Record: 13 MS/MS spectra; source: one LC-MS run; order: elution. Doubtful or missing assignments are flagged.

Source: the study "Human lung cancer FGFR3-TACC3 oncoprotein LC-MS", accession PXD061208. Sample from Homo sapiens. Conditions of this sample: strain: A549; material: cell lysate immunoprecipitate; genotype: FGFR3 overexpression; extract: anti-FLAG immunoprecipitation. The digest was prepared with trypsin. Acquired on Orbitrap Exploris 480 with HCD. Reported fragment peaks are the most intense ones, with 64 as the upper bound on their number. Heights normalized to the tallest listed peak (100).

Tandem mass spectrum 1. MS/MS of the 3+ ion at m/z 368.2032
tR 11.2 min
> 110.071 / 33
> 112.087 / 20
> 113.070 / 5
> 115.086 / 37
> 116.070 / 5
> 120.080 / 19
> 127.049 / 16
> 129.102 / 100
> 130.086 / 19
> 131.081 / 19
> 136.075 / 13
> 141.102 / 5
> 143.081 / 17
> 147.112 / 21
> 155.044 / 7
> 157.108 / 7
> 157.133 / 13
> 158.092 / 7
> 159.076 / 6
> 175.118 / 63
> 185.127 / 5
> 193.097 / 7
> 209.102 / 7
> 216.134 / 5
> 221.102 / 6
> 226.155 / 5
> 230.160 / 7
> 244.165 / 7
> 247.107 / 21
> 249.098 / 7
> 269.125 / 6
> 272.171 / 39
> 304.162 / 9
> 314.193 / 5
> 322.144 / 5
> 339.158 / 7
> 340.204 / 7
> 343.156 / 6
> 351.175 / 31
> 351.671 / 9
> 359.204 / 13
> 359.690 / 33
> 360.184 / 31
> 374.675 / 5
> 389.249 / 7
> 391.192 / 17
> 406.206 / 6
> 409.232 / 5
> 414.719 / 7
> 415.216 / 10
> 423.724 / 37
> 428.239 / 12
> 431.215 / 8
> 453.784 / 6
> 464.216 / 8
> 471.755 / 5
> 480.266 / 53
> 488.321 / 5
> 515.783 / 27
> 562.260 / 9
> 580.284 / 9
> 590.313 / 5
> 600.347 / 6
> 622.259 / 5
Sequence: AALEEEKRR isolated at M+1 - high
Source protein: NF-X1-type zinc finger protein NFXL1 (NFXL1, Q6ZNB6)
Position in protein: 844-852
Organism: Homo sapiens
Assignments: 175.118 is y1+ | 480.266 is y7++ | 115.086 is a2+ | 423.724 is y6++ | 515.783 is y8++ | 112.087 is imm R-NH3 | 143.081 is b2+ | 359.204 is y5++ | 158.092 is y1-NH3+ | 414.719 is y6-H2O++ | 230.160 is y3++ | 157.108 is y1-H2O+ | 471.755 is y7-NH3++ | 314.193 is y2-NH3+

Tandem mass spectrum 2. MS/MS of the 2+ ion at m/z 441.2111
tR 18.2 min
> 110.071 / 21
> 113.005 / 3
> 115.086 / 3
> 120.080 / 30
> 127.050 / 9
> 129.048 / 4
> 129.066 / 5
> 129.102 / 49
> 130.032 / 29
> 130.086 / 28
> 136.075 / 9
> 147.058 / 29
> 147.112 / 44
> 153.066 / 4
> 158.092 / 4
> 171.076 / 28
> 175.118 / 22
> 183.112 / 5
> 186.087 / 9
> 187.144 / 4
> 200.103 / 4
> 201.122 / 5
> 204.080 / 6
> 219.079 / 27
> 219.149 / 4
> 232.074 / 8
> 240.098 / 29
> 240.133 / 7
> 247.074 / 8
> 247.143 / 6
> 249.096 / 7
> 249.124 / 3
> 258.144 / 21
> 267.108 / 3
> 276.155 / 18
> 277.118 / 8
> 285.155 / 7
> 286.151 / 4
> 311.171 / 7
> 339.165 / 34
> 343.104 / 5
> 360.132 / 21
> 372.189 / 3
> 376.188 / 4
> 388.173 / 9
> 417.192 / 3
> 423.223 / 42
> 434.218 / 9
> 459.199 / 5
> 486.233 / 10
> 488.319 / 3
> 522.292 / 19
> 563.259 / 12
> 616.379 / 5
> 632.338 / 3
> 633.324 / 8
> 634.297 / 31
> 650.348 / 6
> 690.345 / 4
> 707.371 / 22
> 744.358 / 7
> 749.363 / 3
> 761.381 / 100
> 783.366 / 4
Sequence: C[+71.0371]GQVFEK - high
Source protein: Large ribosomal subunit protein eL20 (RPL18A, Q02543)
Position in protein: 64-70
Organism: Homo sapiens
Assignments: 129.102 is y1-H2O+ | 147.112 is y1+ | 423.223 is y3+ | 120.080 is imm F | 147.058 is a1+ | 130.086 is y1-NH3+ | 707.371 is y6+ | 258.144 is y2-H2O+ | 360.132 is b3+ | 522.292 is y4+ | 276.155 is y2+ | 633.324 is y5-NH3+ | 232.074 is b2+ | 285.155 is internal GQV | 650.348 is y5+ | 204.080 is a2+ | 343.104 is b3-NH3+ | 459.199 is b4+ | 690.345 is y6-NH3+ | 376.188 is internal VFE | 632.338 is y5-H2O+

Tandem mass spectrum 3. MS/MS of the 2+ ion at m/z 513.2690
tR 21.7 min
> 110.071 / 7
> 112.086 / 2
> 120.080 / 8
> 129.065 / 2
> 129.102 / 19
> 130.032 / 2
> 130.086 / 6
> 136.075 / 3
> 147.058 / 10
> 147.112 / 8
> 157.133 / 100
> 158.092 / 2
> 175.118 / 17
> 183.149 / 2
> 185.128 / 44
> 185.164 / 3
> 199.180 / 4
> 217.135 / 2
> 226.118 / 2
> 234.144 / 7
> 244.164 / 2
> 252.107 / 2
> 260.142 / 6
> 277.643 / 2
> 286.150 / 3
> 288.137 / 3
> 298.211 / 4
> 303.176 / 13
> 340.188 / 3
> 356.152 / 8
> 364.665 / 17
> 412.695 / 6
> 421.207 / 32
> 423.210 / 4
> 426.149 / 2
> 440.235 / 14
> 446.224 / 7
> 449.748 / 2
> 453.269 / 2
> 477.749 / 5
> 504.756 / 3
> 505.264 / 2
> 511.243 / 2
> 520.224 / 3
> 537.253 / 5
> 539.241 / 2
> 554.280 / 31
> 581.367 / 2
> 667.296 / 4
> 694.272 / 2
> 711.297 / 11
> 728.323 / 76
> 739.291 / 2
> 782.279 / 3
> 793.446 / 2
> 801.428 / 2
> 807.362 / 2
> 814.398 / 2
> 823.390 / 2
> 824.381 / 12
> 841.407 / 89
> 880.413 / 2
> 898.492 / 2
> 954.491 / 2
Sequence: AILC[+71.0371]NHQR - high
Assignments: 157.133 is a2+ | 841.407 is y6+ | 728.323 is y5+ | 185.128 is b2+ | 421.207 is y6++ | 554.280 is y4+ | 364.665 is y5++ | 175.118 is y1+ | 440.235 is y3+ | 303.176 is y2+ | 824.381 is y6-NH3+ | 711.297 is y5-NH3+ | 356.152 is y5-NH3++ | 110.071 is imm H | 412.695 is y6-NH3++ | 260.142 is internal LC[+71.0371]-CO | 537.253 is y4-NH3+ | 477.749 is y7++ | 298.211 is b3+ | 423.210 is y3-NH3+ | 504.756 is precursor-NH3++ | 286.150 is y2-NH3+ | 288.137 is internal LC[+71.0371] | 112.086 is imm R-NH3 | 252.107 is internal NH | 954.491 is y7+ | 277.643 is y4++ | 539.241 is internal LC[+71.0371]NH | 158.092 is y1-NH3+

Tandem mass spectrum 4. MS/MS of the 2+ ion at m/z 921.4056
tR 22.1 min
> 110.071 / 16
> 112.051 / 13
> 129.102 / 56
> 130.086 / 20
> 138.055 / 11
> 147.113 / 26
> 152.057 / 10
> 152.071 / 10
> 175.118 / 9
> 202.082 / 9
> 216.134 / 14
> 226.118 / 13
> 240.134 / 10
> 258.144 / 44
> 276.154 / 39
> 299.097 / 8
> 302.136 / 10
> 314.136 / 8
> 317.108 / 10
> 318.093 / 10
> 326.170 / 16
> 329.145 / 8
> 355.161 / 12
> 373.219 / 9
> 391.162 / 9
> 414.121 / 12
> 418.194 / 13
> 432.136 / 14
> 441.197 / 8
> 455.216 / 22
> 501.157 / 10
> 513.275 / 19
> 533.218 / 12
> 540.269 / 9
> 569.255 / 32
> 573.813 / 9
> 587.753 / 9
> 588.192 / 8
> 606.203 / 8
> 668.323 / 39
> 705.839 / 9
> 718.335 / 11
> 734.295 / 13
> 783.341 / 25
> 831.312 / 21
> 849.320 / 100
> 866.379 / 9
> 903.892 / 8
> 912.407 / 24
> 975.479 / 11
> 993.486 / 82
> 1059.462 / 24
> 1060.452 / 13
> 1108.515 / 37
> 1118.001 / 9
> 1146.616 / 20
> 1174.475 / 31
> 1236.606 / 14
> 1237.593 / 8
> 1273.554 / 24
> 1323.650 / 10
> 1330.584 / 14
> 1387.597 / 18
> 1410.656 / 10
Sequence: no reliable match

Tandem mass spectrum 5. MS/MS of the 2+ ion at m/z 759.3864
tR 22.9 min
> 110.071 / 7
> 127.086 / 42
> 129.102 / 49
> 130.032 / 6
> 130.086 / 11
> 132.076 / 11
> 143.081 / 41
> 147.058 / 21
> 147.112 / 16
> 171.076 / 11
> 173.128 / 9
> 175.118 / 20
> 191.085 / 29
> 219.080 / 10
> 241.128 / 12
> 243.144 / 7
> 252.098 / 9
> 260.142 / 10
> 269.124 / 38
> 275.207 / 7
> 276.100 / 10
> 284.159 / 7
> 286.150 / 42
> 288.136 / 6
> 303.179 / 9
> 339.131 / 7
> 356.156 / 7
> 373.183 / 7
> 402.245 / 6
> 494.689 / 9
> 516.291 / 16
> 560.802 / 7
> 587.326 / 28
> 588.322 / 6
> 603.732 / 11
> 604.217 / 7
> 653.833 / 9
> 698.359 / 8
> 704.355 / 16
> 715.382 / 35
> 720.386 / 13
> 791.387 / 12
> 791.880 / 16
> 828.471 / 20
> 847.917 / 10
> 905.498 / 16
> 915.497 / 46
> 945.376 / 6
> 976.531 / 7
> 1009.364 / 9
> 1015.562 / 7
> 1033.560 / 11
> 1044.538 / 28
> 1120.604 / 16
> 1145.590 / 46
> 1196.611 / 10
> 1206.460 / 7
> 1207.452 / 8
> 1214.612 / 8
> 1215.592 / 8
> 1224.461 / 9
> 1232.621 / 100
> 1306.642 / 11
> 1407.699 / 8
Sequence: NK(+43.01)STESLQANVQR - high
Precursor error: -0.7 ppm
Source protein: Large ribosomal subunit protein eL13 (RPL13, P26373)
Position in protein: 104-116
Organism: Homo sapiens
Assignments: 1232.621 is y11+ | 915.497 is y8+ | 1145.590 is y10+ | 286.150 is b2+ | 269.124 is b2-NH3+ | 715.382 is y6+ | 1044.538 is y9+ | 587.326 is y5+ | 175.118 is y1+ | 828.471 is y7+ | 516.291 is y4+ | 303.179 is y2+ | 1215.592 is b11+ | 1214.612 is y11-H2O+ | 698.359 is y6-NH3+ | 373.183 is b3+ | 356.156 is b3-NH3+ | 402.245 is y3+

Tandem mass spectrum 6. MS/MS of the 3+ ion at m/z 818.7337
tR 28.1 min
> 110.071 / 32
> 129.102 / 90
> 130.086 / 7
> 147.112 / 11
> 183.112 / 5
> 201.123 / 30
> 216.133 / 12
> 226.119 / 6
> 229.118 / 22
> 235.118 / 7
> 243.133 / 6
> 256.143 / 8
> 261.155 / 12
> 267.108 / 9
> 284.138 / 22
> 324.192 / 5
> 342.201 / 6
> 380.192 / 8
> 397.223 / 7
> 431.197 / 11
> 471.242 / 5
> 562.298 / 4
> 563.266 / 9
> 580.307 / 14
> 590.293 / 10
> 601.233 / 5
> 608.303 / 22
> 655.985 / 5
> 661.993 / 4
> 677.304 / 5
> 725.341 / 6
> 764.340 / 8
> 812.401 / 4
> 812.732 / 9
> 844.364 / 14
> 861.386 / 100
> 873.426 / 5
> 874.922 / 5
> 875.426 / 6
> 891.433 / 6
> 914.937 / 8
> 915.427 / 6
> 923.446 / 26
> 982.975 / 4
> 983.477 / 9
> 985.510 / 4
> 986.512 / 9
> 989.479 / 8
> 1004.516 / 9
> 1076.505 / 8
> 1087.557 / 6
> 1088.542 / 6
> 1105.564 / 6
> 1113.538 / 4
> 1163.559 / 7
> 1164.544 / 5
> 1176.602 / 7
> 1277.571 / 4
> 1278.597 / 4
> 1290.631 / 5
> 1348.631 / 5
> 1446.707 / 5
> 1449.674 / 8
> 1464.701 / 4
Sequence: EVLEHPWITANSSKPSNC[+71.0371]QNK isolated at M+1 - high
Source protein: Aurora kinase A (AURKA, O14965)
Position in protein: 376-396
Organism: Homo sapiens
Assignments: 861.386 is y7+ | 129.102 is y1-H2O+ | 110.071 is imm H | 201.123 is a2+ | 923.446 is y16++ | 284.138 is internal PW | 608.303 is b5+ | 229.118 is b2+ | 580.307 is a5+ | 844.364 is y7-NH3+ | 261.155 is y2+ | 216.133 is internal SK | 147.112 is y1+ | 431.197 is y7++ | 590.293 is b5-H2O+ | 1004.516 is b8+ | 267.108 is internal EH | 983.477 is y17-H2O++ 13C | 812.732 is precursor-NH3+++ | 563.266 is y4+ | 986.512 is b8-H2O+ | 989.479 is y8+ | 764.340 is y6+ | 914.937 is y16-NH3++ | 1076.505 is y9+ | 380.192 is internal LEH | 1449.674 is y13+ | 256.143 is internal PW-CO | 130.086 is y1-NH3+ | 397.223 is internal PWI | 1176.602 is b10+ | 1163.559 is y10+ | 235.118 is internal HP | 1087.557 is b9-H2O+ | 342.201 is b3+ | 875.426 is y15++ 13C | 891.433 is b7+ | 725.341 is y13++ | 243.133 is internal LE | 1105.564 is b9+ | 324.192 is b3-H2O+ | 1290.631 is b11+ | 677.304 is y5+ | 873.426 is b7-H2O+ | 1348.631 is y12+ | 1446.707 is b13-H2O+ | 471.242 is b4+ | 874.922 is y15++ | 1277.571 is y11+ | 1464.701 is b13+ | 982.975 is y17-H2O++ | 812.401 is precursor-H2O+++

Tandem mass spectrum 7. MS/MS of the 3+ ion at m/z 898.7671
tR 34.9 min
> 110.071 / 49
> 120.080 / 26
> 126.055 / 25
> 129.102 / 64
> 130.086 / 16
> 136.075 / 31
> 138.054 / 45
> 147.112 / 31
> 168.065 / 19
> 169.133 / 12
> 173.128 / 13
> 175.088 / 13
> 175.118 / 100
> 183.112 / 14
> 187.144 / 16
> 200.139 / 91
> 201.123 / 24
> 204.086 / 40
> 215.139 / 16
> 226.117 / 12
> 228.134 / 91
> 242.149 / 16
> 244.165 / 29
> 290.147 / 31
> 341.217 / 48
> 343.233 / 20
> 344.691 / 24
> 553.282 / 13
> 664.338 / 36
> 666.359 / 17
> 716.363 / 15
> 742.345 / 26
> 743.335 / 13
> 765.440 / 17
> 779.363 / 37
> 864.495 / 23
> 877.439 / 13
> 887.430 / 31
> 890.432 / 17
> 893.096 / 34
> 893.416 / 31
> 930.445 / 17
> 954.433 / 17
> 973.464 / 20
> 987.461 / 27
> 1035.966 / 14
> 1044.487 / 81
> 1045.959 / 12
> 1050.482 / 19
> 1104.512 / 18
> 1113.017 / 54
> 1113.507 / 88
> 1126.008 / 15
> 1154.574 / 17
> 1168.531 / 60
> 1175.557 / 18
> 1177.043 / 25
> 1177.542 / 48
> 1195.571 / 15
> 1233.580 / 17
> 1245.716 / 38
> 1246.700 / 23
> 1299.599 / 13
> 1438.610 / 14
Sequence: NLIQHNNSTQTDIFYTDRLEDR isolated at M+1 - high
Source protein: Disks large homolog 5 (DLG5, Q8TDM6)
Position in protein: 834-855
Organism: Homo sapiens
Assignments: 175.118 is y1+ | 228.134 is b2+ | 200.139 is a2+ | 1044.487 is y17++ | 1168.531 is y19-NH3++ | 1113.017 is y18++ | 110.071 is imm H | 341.217 is b3+ | 1177.542 is y19++ 13C | 664.338 is y10++ | 887.430 is y7-NH3+ | 290.147 is y2+ | 136.075 is imm Y | 987.461 is y16++ | 120.080 is imm F | 1177.043 is y19++ | 344.691 is y5++ | 1050.482 is y8-NH3+ | 1104.512 is y18-NH3++ | 930.445 is y15++ | 1233.580 is y20++ | 242.149 is internal IQ | 1035.966 is y17-NH3++

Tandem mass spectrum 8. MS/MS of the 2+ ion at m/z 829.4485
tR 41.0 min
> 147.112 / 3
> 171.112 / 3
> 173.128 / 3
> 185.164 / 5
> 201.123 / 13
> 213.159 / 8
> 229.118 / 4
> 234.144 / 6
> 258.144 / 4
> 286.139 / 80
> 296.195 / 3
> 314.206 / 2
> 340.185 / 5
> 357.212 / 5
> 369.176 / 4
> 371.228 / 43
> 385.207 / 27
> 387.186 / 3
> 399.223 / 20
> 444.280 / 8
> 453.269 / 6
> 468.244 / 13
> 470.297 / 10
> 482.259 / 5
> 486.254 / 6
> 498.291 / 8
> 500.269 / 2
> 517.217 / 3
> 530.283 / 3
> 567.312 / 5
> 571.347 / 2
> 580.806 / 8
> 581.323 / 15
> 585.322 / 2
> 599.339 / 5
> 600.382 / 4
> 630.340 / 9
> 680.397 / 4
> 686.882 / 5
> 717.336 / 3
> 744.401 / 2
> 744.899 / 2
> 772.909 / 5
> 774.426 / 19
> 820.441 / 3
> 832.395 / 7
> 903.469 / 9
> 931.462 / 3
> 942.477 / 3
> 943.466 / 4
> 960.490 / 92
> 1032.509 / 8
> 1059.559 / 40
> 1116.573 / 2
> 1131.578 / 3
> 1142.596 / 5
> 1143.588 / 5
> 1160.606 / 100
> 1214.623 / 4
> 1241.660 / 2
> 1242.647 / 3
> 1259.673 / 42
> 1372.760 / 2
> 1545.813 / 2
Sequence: IGDIVTVGEC[+71.0371]RPLSK - high
Source protein: Small ribosomal subunit protein uS17 (RPS11, P62280)
Position in protein: 122-136
Organism: Homo sapiens
Assignments: 1160.606 is y10+ | 960.490 is y8+ | 286.139 is b3+ | 371.228 is a4+ | 1259.673 is y11+ | 1059.559 is y9+ | 385.207 is internal GDIV | 399.223 is b4+ | 774.426 is y6+ | 581.323 is b6-H2O+ | 201.123 is internal VT | 470.297 is a5+ | 903.469 is y7+ | 630.340 is y11++ | 498.291 is b5+ | 444.280 is y4+ | 213.159 is internal IV | 580.806 is y10++ | 234.144 is y2+ | 185.164 is internal IV-CO | 686.882 is y12++ | 772.909 is y14++ | 1143.588 is y10-NH3+ | 357.212 is internal VTVG | 599.339 is b6+ | 1142.596 is y10-H2O+ | 258.144 is a3+ | 229.118 is internal DI | 1214.623 is b11+ | 680.397 is b7-H2O+ | 600.382 is y5+ | 943.466 is y8-NH3+ | 173.128 is internal VT-CO | 171.112 is b2+ | 147.112 is y1+ | 387.186 is internal TVGE | 296.195 is internal IVT-H2O | 530.283 is y9++ | 820.441 is precursor-H2O++ | 517.217 is internal GEC[+71.0371]R | 942.477 is y8-H2O+ | 1242.647 is y11-NH3+ | 1241.660 is y11-H2O+ | 314.206 is internal IVT | 1372.760 is y12+ | 744.401 is y13++ | 744.899 is y13++ 13C | 571.347 is a6+

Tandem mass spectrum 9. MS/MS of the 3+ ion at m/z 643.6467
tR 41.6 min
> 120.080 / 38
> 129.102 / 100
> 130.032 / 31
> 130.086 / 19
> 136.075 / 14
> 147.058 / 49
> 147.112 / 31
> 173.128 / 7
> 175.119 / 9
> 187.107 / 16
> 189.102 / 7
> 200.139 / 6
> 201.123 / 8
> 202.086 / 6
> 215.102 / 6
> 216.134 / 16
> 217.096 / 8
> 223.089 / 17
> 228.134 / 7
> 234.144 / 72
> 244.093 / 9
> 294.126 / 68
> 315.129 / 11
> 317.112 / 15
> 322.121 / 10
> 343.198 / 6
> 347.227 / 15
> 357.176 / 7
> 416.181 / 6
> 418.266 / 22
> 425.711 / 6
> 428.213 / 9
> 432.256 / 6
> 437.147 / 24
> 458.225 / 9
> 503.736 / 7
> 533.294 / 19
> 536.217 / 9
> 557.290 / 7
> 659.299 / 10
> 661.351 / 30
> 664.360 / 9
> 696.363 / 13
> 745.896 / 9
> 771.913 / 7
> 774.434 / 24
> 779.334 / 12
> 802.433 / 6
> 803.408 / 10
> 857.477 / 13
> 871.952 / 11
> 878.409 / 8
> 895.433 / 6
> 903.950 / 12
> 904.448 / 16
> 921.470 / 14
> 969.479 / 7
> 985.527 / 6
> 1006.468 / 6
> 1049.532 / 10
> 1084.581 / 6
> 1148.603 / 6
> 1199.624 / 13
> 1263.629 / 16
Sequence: C[+71.0371]FDVKDVQM[+15.9949]LQDAISK isolated at M+2 - high
Source protein: Hsp90 co-chaperone Cdc37 (CDC37, Q16543)
Position in protein: 308-323
Organism: Homo sapiens
Assignments: 129.102 is y1-H2O+ | 234.144 is y2+ | 294.126 is a2+ | 147.058 is a1+ | 120.080 is imm F | 147.112 is y1+ | 661.351 is y6+ | 774.434 is y7+ | 437.147 is b3+ | 418.266 is y4+ | 533.294 is y5+ | 130.086 is y1-NH3+ | 904.448 is y8-NH3+ | 187.107 is internal DV-CO | 216.134 is y2-H2O+ | 1263.629 is y11+ | 347.227 is y3+ | 921.470 is y8+ | 1199.624 is y11-CH4SO+ | 696.363 is y12++ | 857.477 is y8-CH4SO+ | 779.334 is b6+ | 315.129 is internal QDA | 322.121 is b2+ | 1049.532 is y9+ | 803.408 is y14++ | 536.217 is b4+ | 244.093 is internal QD | 428.213 is internal LQDA | 664.360 is y12-CH4SO++ | 745.896 is y13++ | 458.225 is internal DVKD | 878.409 is b7+ | 201.123 is y4-NH3++ | 357.176 is internal LQD | 503.736 is b8++ | 228.134 is internal VQ | 1006.468 is b8+ | 200.139 is internal VQ-CO | 215.102 is internal DV | 343.198 is internal DVK | 985.527 is y9-CH4SO+ | 1148.603 is y10+

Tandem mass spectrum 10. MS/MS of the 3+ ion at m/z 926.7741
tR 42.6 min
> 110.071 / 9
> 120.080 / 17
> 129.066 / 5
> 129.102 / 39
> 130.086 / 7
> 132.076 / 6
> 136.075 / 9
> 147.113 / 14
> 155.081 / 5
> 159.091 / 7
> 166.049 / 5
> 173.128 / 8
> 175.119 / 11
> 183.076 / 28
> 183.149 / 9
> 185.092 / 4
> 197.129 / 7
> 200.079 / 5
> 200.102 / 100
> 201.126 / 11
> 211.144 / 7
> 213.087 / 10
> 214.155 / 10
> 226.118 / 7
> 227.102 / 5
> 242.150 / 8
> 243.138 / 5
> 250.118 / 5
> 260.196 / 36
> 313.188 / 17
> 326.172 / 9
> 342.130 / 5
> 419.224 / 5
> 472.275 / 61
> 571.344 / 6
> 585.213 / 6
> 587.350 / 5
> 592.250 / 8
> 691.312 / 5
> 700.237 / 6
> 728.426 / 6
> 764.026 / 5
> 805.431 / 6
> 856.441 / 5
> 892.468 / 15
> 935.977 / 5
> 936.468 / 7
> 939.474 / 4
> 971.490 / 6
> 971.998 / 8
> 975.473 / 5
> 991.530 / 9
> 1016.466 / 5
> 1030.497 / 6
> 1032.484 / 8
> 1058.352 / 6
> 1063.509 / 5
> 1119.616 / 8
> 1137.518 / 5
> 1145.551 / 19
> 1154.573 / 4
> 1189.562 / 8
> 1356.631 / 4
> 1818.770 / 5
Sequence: AQLSSPEDQDDQDDIKVSSFVPDLK isolated at M+2 - high
Source protein: Telomerase-binding protein EST1A (SMG6, Q86US8)
Position in protein: 996-1020
Organism: Homo sapiens
Assignments: 200.102 is b2+ | 472.275 is y4+ | 129.102 is y1-H2O+ | 260.196 is y2+ | 183.076 is b2-NH3+ | 1145.551 is y20++ | 313.188 is b3+ | 120.080 is imm F | 892.468 is y8+ | 147.113 is y1+ | 214.155 is internal QL-CO | 213.087 is internal PD | 326.172 is internal PDL | 991.530 is y9+ | 242.150 is internal QL | 1032.484 is y18++ | 197.129 is internal VP | 130.086 is y1-NH3+ | 571.344 is y5+ | 805.431 is y7+ | 585.213 is internal PEDQD | 700.237 is internal PEDQDD | 227.102 is internal PE | 342.130 is internal PED | 185.092 is internal SP

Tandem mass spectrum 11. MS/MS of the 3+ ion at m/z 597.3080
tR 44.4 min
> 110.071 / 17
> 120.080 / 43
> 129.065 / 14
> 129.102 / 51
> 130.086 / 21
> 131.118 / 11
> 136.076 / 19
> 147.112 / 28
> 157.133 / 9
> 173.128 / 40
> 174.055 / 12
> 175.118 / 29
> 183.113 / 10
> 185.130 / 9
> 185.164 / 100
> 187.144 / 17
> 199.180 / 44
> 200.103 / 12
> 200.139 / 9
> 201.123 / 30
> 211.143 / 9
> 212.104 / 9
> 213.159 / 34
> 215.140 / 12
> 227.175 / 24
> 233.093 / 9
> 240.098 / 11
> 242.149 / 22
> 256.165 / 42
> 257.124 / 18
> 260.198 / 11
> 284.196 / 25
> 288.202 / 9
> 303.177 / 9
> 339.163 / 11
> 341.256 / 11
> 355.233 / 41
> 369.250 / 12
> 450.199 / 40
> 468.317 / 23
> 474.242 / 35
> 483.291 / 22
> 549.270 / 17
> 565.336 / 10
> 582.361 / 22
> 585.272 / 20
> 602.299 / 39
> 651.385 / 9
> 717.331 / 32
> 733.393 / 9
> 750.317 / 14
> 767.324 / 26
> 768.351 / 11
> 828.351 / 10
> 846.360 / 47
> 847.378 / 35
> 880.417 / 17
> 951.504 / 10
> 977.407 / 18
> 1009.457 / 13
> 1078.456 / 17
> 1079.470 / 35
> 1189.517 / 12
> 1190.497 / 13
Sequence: LIQQVAQEIW[+31.9898]VC[+71.0371]EK - low
Assignments: 129.102 is y1-H2O+ | 199.180 is a2+ | 355.233 is b3+ | 450.199 is y3+ | 147.112 is y1+ | 227.175 is b2+ | 483.291 is b4+ | 582.361 is b5+ | 130.086 is y1-NH3+ | 880.417 is y6+ | 549.270 is y4+ | 750.317 is y5-NH3+ | 1009.457 is y7+ | 565.336 is b5-NH3+

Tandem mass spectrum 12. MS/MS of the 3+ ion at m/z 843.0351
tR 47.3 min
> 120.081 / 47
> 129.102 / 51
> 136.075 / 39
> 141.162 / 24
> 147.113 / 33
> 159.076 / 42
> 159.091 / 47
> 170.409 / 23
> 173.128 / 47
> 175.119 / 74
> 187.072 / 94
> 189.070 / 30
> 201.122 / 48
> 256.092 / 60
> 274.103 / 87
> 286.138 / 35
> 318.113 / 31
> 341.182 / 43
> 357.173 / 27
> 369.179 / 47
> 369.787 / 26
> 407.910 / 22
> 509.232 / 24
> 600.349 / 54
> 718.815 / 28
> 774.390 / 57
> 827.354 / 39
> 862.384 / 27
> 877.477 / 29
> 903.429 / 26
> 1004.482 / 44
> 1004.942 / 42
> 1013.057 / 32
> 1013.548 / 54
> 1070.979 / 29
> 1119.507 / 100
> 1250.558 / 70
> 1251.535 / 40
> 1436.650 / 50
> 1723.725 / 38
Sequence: GESLMGEVATDWMDTEC[+71.0371]PEAKR isolated at M+1 - high
Source protein: Neurogenic locus notch homolog protein 3 (NOTCH3, Q9UM47)
Position in protein: 1710-1731
Organism: Homo sapiens
Assignments: 1119.507 is y9+ | 187.072 is b2+ | 274.103 is b3+ | 175.119 is y1+ | 1250.558 is y10+ | 256.092 is b3-H2O+ | 774.390 is y6+ | 600.349 is y5+ | 1436.650 is y11+ | 201.122 is internal SL | 173.128 is internal SL-CO | 369.179 is b4-H2O+ | 159.091 is imm W | 1004.482 is y8+ | 159.076 is a2+ | 1004.942 is y17++ | 1723.725 is y14+ | 286.138 is internal GEV | 318.113 is internal MGE | 189.070 is internal MG | 718.815 is y11++ | 862.384 is y14++ | 903.429 is y7+

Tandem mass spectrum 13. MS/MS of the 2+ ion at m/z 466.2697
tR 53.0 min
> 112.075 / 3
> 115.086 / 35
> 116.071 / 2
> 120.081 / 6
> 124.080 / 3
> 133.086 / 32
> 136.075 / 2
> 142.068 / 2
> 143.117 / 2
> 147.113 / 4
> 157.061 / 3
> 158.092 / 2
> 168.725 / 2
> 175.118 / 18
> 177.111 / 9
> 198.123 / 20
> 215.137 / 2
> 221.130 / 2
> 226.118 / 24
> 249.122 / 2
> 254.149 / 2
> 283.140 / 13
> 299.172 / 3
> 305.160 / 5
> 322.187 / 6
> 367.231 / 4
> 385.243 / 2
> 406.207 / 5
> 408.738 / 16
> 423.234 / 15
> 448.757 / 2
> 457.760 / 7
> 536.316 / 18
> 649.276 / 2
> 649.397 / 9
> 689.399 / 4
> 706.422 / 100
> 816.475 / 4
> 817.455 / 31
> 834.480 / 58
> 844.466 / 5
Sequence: PQGLLTFR - very high
Precursor error: -4.1 ppm
Specificity: one end was not made by the enzyme
Assignments: 706.422 is y6+ | 834.480 is y7+ | 817.455 is y7-NH3+ | 226.118 is b2+ | 198.123 is a2+ | 536.316 is y4+ | 175.118 is y1+ | 408.738 is y7-H2O++ | 423.234 is y3+ | 283.140 is b3+ | 649.397 is y5+ | 457.760 is precursor-NH3++ | 120.081 is imm F | 322.187 is y2+ | 305.160 is y2-NH3+ | 406.207 is y3-NH3+ | 816.475 is y7-H2O+ | 689.399 is y6-NH3+ | 299.172 is internal QGL | 249.122 is internal TF | 215.137 is internal LT | 158.092 is y1-NH3+ | 385.243 is internal GLLT | 221.130 is internal TF-CO